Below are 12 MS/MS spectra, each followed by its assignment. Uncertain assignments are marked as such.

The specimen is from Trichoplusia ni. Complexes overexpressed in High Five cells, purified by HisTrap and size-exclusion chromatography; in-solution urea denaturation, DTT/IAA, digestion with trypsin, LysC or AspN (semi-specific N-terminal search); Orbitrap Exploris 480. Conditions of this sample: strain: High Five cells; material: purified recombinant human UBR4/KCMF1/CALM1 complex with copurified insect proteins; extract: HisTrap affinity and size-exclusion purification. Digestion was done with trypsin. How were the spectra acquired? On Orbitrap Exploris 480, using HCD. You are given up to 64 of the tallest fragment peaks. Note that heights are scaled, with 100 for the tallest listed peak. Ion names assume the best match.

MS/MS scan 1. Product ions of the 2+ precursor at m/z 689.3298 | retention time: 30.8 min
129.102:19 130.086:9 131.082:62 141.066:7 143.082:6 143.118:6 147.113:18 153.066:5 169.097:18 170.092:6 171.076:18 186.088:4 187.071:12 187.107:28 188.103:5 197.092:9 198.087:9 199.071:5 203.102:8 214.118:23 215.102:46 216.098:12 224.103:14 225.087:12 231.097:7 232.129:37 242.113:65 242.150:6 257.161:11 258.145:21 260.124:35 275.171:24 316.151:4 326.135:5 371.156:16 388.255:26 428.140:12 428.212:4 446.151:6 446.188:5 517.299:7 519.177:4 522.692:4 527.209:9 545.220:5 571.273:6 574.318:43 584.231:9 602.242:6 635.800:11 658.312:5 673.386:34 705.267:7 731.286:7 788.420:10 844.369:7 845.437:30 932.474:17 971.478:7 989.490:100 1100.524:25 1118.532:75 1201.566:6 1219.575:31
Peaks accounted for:
129.10	y(1)-H2O
130.09	y(1)-NH3
131.08	a(1)
147.11	y(1)
187.07	int EG
187.11	int DV-CO
203.10	int TE-CO
215.10	int DV
231.10	int TE
232.13	a(2)
242.11	b(2)-H2O
242.15	int IQ
257.16	y(2)-H2O
258.15	y(2)-NH3
260.12	b(2)
275.17	y(2)
371.16	b(3)-H2O
388.26	y(3)
428.21	int GEIQ
446.19	b(4)
517.30	y(4)
574.32	y(5)
673.39	y(6)
705.27	b(7)
788.42	y(7)
845.44	y(8)
932.47	y(9)
971.48	y(10)-H2O
989.49	y(10)
1100.52	y(11)-H2O
1118.53	y(11)
1201.57	y(12)-H2O
1219.58	y(12)
Top candidate: (cam)-TTEGSGDVGEIQK
Confidence: 0.75
Close rivals: n/a
Measured neutral mass: 1376.645 Da

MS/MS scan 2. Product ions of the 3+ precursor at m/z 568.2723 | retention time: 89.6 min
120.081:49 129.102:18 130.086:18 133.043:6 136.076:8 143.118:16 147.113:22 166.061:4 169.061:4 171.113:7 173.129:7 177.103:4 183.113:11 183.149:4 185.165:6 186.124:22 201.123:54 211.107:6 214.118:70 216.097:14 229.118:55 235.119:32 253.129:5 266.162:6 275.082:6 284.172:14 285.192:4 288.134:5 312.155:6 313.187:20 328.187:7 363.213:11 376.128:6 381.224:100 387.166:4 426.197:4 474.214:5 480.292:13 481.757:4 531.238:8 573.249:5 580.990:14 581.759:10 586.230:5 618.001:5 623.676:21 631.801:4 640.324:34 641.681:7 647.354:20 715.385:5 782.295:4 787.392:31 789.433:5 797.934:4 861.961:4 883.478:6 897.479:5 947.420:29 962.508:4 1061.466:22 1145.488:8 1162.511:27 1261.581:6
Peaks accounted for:
120.08	imm(F)
129.10	y(1)-H2O
130.09	y(1)-NH3
133.04	imm(C(cam))
147.11	y(1)
173.13	int VT-CO
183.11	int VT-H2O
186.12	a(2)
201.12	int VT
211.11	int VE-H2O
214.12	b(2)
216.10	int TN
229.12	int VE
235.12	int PH
266.16	y(2)-H2O
275.08	int NC(cam)
284.17	y(2)
285.19	a(3)
312.16	y(5)-NH3++
313.19	b(3)
328.19	int VEV
363.21	y(3)-H2O
376.13	int TNC(cam)
381.22	y(3)
474.21	y(7)++
480.29	y(4)
531.24	y(8)++
573.25	y(9)-NH3++
581.76	y(9)++
640.32	y(5)
787.39	y(6)
947.42	y(7)
1061.47	y(8)
1145.49	y(9)-NH3
1162.51	y(9)
1261.58	y(10)
Top candidate: (carb)-GIVEVTNC(cam)FC(cam)VPHK
Confidence: 0.85
Close rivals: n/a
Molecular formula: C73H115N21O22S2
Calculated mass: 1701.7967 Da
Bonds covered: 12 of 13
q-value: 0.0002
From protein: Eukaryotic translation initiation factor 3 subunit F (LOC113506587, A0A7E5WWK3)
Taxon: Trichoplusia ni
Measured neutral mass: 1701.795 Da
Order not shown by the fragments: G1-I2

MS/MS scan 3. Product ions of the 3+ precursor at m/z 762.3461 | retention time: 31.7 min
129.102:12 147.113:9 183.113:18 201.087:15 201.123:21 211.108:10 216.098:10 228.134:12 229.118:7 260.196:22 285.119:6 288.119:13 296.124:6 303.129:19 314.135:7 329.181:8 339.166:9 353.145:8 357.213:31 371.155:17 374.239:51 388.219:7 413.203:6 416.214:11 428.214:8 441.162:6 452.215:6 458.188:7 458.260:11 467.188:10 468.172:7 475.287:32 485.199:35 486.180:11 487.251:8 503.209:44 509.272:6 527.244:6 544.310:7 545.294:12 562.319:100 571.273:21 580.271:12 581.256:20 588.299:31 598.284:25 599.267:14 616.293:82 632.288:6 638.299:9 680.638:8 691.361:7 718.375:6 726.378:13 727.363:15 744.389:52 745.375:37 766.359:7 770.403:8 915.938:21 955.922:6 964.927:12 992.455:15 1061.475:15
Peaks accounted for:
129.10	y(1)-H2O
147.11	y(1)
201.12	a(2)
211.11	b(2)-H2O
229.12	b(2)
329.18	a(3)
339.17	b(3)-H2O
638.30	y(6)
766.36	y(7)
915.94	y(17)-H3PO4++
955.92	y(17)-H2O++
964.93	y(17)++
992.46	y(9)
1061.48	y(10)-H3PO4
Top candidate: EVQPSEVTQKS(ph)PEQSSSTEK
Confidence: 0.85
Close rivals: n/a
Molecular formula: C90H150N25O42P
Calculated mass: 2284.0108 Da
Bonds covered: 6 of 19
From protein: Venom dipeptidyl peptidase 4 (LOC113501552, A0A7E5WD01)
Taxon: Trichoplusia ni
Measured neutral mass: 2284.016 Da
Order not shown by the fragments: E1-V2, P4-S11, P12-E13, S15-E19

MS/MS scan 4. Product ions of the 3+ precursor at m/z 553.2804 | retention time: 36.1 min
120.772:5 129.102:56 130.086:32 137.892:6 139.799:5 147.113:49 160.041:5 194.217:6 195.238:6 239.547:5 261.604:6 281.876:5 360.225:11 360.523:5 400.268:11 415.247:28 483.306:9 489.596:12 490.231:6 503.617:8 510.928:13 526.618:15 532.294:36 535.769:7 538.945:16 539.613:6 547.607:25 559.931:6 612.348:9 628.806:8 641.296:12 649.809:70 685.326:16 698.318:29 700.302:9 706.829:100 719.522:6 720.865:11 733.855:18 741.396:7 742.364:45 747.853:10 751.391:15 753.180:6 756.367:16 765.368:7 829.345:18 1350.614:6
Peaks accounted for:
129.10	y(1)-H2O
130.09	y(1)-NH3
147.11	y(1)
360.23	y(3)
415.25	y(7)++
547.61	parent-NH3+++
641.30	b(11)-NH3++
649.81	b(11)++
698.32	b(12)-NH3++
700.30	b(6)
706.83	b(12)++
747.85	b(13)-NH3++
756.37	b(13)++
829.35	b(7)
Top candidate: (carb)-AERDNAEVRVDNVK
Confidence: 0.25
Close rivals: n/a
Measured neutral mass: 1656.819 Da

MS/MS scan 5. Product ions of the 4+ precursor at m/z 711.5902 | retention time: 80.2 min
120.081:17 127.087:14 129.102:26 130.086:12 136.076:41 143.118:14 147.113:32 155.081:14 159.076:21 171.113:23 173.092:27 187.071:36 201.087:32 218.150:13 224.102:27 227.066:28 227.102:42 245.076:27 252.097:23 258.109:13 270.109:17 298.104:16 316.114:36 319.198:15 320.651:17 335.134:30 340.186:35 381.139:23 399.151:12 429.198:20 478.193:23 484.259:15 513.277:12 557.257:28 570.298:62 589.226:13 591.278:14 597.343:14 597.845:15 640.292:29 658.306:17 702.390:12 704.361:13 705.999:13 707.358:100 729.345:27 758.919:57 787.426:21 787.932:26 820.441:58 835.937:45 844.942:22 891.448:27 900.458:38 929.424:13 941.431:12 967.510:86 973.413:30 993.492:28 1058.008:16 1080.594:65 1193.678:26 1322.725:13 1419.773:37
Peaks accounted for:
120.08	imm(F)
127.09	int GP-CO
129.10	y(1)-H2O
130.09	y(1)-NH3
143.12	a(2)
147.11	y(1)
155.08	int GP
159.08	int GE-CO
171.11	b(2)
173.09	int TA
187.07	int GE
201.09	int AE
218.15	y(2)
227.07	int ED(-h2o)
227.10	int PE
245.08	int ED
252.10	int D(-h2o)GP
258.11	int EQ
298.10	int AED(-h2o)
316.11	int GEE
319.20	y(3)
340.19	int PEL
381.14	int ED(-h2o)GP
429.20	b(4)
484.26	y(9)++
513.28	y(5)
557.26	b(5)
570.30	y(6)
597.34	y(11)++
597.85	y(11)++ iso1
640.29	b(6)-H2O
658.31	b(6)
707.36	y(7)
729.35	b(7)
758.92	y(14)++
787.43	y(15)++
787.93	y(15)++ iso1
820.44	y(8)
835.94	y(16)++
891.45	y(17)-H2O++
900.46	y(17)++
967.51	y(9)
973.41	b(9)
993.49	y(19)++
1058.01	y(20)++
1080.59	y(10)
1193.68	y(11)
1322.73	y(12)
1419.77	y(13)
Top candidate: IGEEQTAEDAED(-h2o)GPPELLFIHGGHTAK
Confidence: 0.65
Close rivals: IGEEQTAEDAE(-h2o)DGPPELLFIHGGHTAK [0.25]
These differ only in where the modification sits.
From protein: Probable histone-binding protein Caf1 (LOC113509042, A0A7E5X604)
Taxon: Trichoplusia ni
Measured neutral mass: 2842.332 Da

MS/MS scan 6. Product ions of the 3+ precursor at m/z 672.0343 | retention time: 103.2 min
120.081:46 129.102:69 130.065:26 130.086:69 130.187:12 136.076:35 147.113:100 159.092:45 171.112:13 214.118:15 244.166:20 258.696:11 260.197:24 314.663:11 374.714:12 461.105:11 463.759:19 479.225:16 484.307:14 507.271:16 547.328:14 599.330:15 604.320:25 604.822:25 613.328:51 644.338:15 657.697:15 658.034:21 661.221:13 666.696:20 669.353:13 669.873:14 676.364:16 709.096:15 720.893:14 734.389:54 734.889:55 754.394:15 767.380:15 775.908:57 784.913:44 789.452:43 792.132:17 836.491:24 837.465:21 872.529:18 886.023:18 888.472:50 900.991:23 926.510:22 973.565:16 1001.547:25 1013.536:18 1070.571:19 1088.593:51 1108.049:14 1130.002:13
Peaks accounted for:
129.10	y(1)-H2O
130.09	y(1)-NH3
136.08	imm(Y)
147.11	y(1)
159.09	imm(W)
214.12	b(2)
260.20	y(2)
463.76	y(7)++
507.27	y(8)++
547.33	y(4)
604.32	b(10)-H2O++
604.82	b(10)-NH3++
613.33	b(10)++
669.87	b(11)++
676.36	y(5)
734.39	b(12)++
734.89	b(12)++ iso1
775.91	b(13)-H2O++
784.91	b(13)++
789.45	y(6)
888.47	b(7)
900.99	y(14)++
926.51	y(7)
973.57	a(8)
1001.55	b(8)
1013.54	y(8)
1070.57	b(9)-H2O
1088.59	b(9)
Top candidate: (carb)-GLQIRYNISHLETWIK
Confidence: 0.70
Close rivals: n/a
Measured neutral mass: 2013.081 Da

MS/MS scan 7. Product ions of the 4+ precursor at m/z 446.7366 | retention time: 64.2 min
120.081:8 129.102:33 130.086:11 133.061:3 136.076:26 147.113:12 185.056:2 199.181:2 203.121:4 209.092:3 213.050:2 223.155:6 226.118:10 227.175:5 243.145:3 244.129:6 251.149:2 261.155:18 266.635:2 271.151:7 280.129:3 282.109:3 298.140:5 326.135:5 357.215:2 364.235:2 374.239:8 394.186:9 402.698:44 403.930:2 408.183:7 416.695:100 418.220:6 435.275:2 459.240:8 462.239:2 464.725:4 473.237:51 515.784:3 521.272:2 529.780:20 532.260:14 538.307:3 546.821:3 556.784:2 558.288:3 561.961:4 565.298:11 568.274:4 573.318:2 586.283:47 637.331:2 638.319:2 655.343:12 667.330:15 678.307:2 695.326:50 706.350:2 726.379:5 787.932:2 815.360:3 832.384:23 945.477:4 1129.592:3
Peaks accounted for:
120.08	imm(F)
129.10	y(1)-H2O
130.09	y(1)-NH3
136.08	imm(Y)
147.11	y(1)
185.06	int SD(-h2o)
199.18	int IL-CO
223.16	int HI-CO
227.18	int IL
243.15	y(2)-H2O
244.13	y(2)-NH3
251.15	int HI
261.16	y(2)
266.64	b(4)++
271.15	b(2)
280.13	int SD(-h2o)L-H2O
282.11	int PSD(-h2o)
298.14	int SD(-h2o)L
357.22	y(3)-NH3
364.24	int HIL
374.24	y(3)
408.18	b(6)-NH3++
416.70	b(6)++
418.22	b(3)
435.28	int HILA
464.73	b(7)-NH3++
473.24	b(7)++
521.27	b(8)-NH3++
529.78	b(8)++
532.26	b(4)
556.78	b(9)-NH3++
558.29	y(5)
565.30	b(9)++
637.33	y(6)-H2O
638.32	y(6)-NH3
655.34	y(6)
667.33	a(5)
695.33	b(5)
726.38	y(7)
815.36	b(6)-NH3
832.38	b(6)
945.48	b(7)
1129.59	b(9)
Top candidate: RNFNYHILAPSD(-h2o)LNK
Confidence: 0.50
Close rivals: RNFNYHILAPS(-h2o)DLNK [0.40]
These differ only in where the modification sits.
From protein: Cleavage and polyadenylation specificity factor 73 isoform X1 (LOC113501978, A0A7E5WG57)
Taxon: Trichoplusia ni
Measured neutral mass: 1782.917 Da

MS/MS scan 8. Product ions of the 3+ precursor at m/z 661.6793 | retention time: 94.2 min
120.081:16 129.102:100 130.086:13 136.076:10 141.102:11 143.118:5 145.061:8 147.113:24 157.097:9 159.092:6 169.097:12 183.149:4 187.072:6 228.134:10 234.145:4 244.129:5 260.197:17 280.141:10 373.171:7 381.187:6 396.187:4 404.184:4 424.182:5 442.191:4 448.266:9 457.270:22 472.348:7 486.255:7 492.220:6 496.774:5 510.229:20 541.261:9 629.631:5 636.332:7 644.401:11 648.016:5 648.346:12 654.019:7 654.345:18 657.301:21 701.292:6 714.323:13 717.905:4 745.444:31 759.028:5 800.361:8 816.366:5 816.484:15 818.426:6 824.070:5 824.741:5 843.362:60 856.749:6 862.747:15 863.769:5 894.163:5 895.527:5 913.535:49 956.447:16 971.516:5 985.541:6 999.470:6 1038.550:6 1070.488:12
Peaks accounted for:
120.08	imm(F)
129.10	y(1)-H2O
130.09	y(1)-NH3
141.10	int PA-CO
147.11	y(1)
169.10	int PA
187.07	int GE
228.13	int IN
260.20	y(2)
280.14	b(2)
373.17	int TGDV
381.19	b(3)
442.19	int PATGD
448.27	y(9)-H2O++
457.27	y(9)++
472.35	y(4)
492.22	b(4)-H2O
510.23	b(4)
541.26	int PATGDV
644.40	y(6)
657.30	b(5)
714.32	b(6)
745.44	y(7)
816.48	y(8)
843.36	b(7)
895.53	y(9)-H2O
913.54	y(9)
956.45	b(8)
1070.49	b(9)
Top candidate: (carb)-VHTEFGEINPATGDVIIK
Confidence: 0.90
Close rivals: n/a
Molecular formula: C88H139N23O29
Calculated mass: 1982.0109 Da
Bonds covered: 14 of 17
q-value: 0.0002
From protein: Protein 4.1 homolog isoform X1 (LOC113494423, A0A7E5VJS5)
Taxon: Trichoplusia ni
Measured neutral mass: 1982.016 Da
Order not shown by the fragments: V1-H2, G13-D14, V15-I16

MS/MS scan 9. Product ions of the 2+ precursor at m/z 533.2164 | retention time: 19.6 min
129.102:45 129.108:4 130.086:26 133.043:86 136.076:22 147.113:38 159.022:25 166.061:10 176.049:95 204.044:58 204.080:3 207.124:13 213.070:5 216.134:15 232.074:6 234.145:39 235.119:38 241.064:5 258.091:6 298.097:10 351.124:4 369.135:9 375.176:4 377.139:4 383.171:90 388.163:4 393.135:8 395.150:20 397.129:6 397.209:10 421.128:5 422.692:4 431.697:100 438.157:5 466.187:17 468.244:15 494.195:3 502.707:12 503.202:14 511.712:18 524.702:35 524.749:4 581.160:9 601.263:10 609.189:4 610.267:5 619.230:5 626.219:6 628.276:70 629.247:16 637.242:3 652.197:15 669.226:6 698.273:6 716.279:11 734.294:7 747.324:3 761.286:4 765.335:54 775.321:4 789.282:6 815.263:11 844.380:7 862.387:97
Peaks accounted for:
129.10	y(1)-H2O
130.09	y(1)-NH3
133.04	imm(C(cam))
136.08	imm(Y)
147.11	y(1)
176.05	a(1)
204.04	b(1)
204.08	int C(cam)A-CO
207.12	int PH-CO
216.13	y(2)-H2O
232.07	int C(cam)A
234.15	y(2)
235.12	int PH
298.10	int HC(cam)
369.14	int HC(cam)A
383.17	y(6)++
395.15	int PHC(cam)
397.21	y(3)
422.69	y(7)-H2O++
431.70	y(7)++
438.16	b(3)
466.19	int PHC(cam)A
468.24	y(4)
524.70	parent-NH3++
610.27	y(5)-H2O
628.28	y(5)
629.25	int PHC(cam)AY
669.23	b(5)
716.28	int PHC(cam)AYS
747.32	y(6)-H2O
765.34	y(6)
844.38	y(7)-H2O
862.39	y(7)
Top candidate: (carb)-C(cam)PHC(cam)AYSK
Confidence: 0.90
Close rivals: n/a
Molecular formula: C43H64N14O14S2
Calculated mass: 1064.4168 Da
Bonds covered: 7 of 7
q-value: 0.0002
From protein: Longitudinals lacking protein, isoforms F/I/K/T-like isoform X4 (LOC113498135, A0A7E5VZX1)
Taxon: Trichoplusia ni
Measured neutral mass: 1064.418 Da
Order not shown by the fragments: none

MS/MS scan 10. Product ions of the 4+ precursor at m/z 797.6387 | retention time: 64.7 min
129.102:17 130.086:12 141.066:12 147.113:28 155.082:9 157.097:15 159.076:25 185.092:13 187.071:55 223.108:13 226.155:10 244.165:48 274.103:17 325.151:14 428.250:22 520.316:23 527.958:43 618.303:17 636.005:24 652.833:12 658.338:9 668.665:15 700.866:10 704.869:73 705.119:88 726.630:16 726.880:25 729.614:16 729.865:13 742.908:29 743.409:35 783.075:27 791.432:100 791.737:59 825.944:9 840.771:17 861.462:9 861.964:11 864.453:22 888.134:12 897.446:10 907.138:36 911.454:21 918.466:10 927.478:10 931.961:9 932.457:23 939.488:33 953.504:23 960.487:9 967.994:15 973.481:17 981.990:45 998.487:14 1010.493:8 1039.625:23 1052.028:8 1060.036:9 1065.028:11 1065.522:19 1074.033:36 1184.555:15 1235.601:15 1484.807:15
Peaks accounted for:
129.10	y(1)-H2O
130.09	y(1)-NH3
147.11	y(1)
159.08	a(2)
187.07	b(2)
274.10	b(3)
520.32	y(10)++
527.96	y(16)+++
668.67	y(20)+++
742.91	y(15)++
743.41	y(15)++ iso1
791.43	y(16)++
825.94	y(17)-H3PO4++
861.46	y(18)-H3PO4++
861.96	y(18)-H3PO4++ iso1
953.50	y(20)-H3PO4++
1039.63	y(10)
1184.56	b(12)
1484.81	y(15)
Top candidate: GESPGAAEERSLPSAS(ph)PPSSSSPGVERVAAIK
Confidence: 0.90
Close rivals: n/a
Molecular formula: C130H216N39O52P
Calculated mass: 3186.5194 Da
Bonds covered: 7 of 31
From protein: Ataxin-2-like protein (LOC113495904, A0A7E5VQT9)
Taxon: Trichoplusia ni
Measured neutral mass: 3186.526 Da
Order not shown by the fragments: G1-E2, P4-L12, P13-S16, P18-S22, P23-I31

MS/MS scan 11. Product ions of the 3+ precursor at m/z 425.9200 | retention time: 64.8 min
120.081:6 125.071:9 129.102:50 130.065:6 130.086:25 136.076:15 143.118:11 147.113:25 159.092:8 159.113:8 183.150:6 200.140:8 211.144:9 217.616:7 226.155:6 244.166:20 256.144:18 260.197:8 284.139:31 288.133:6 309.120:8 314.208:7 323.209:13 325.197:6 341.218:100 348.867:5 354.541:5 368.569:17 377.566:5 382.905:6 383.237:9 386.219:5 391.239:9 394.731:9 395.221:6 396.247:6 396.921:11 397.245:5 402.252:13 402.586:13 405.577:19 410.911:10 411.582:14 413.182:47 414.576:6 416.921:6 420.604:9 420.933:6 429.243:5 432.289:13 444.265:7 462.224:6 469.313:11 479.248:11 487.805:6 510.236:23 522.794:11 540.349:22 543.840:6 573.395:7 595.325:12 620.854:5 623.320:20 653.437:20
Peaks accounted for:
129.10	y(1)-H2O
130.09	y(1)-NH3
147.11	y(1)
159.09	imm(W)
183.15	int PL-CO
200.14	int AK
211.14	int PL
226.16	y(2)-H2O
244.17	y(2)
256.14	a(2)
284.14	b(2)
323.21	y(3)-H2O
341.22	y(3)
413.18	b(3)
432.29	y(8)++
469.31	y(4)
487.81	y(9)-H2O++
510.24	b(4)
540.35	y(5)
595.33	a(5)
623.32	b(5)
653.44	y(6)
Top candidate: PWEPLIAKPPK
Confidence: 0.99
Close rivals: n/a
Molecular formula: C63H98N14O14
Calculated mass: 1274.7387 Da
Bonds covered: 9 of 10
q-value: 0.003
From protein: NADH dehydrogenase [ubiquinone] 1 alpha subcomplex subunit 5 (LOC113501970, A0A7E5WEJ9)
Taxon: Trichoplusia ni
Measured neutral mass: 1274.738 Da
Order not shown by the fragments: P1-W2

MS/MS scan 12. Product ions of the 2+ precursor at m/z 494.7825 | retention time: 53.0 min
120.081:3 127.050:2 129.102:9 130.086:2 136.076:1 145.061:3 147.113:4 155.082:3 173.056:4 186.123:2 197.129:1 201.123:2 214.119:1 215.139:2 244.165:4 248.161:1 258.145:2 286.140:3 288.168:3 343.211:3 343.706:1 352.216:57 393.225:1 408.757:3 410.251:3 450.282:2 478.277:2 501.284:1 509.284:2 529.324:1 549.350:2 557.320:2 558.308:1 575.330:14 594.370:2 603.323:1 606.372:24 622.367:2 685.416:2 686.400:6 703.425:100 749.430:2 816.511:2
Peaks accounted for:
120.08	imm(F)
129.10	y(1)-H2O
130.09	y(1)-NH3
145.06	a(2)
147.11	y(1)
155.08	int PG
173.06	b(2)
258.15	a(3)
286.14	b(3)
343.71	y(6)-NH3++
352.22	y(6)++
408.76	y(7)++
410.25	int PGVR
450.28	y(3)
549.35	y(4)
557.32	int PGVRF
606.37	y(5)
686.40	y(6)-NH3
703.43	y(6)
816.51	y(7)
Top candidate: GDIPGVRFK
Confidence: 0.99
Close rivals: n/a
Molecular formula: C45H73N13O12
Calculated mass: 987.5502 Da
Bonds covered: 6 of 8
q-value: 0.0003
From protein: Small ribosomal subunit protein uS12 (LOC113494599, A0A7E5VKI7)
Taxon: Trichoplusia ni
Measured neutral mass: 987.550 Da
Order not shown by the fragments: G1-D2, R7-F8